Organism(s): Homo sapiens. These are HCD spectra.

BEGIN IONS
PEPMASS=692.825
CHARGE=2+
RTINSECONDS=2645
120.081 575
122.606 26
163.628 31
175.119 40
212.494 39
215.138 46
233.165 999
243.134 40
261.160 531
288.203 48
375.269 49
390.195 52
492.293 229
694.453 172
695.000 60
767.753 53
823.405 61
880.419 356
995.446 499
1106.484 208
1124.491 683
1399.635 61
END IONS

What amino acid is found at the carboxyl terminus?
R = arginine.

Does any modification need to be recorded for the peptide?
No.

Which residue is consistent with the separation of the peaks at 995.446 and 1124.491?
Gap of 129.045 observed, consistent with residue mass 129.043 for glutamate (E).

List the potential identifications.
FLEDGESDGFLR, probability 99%

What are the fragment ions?
175.119 y1+, 288.203 y2+, 492.293 y4+, 823.405 y7+, 880.419 y8+, 995.446 y9+, 1124.491 y10+, 261.160 b2+, 1106.484 y10-H2O+, 233.165 a2+, 215.138 int. LE-CO, 243.134 int. LE, 120.081 F immonium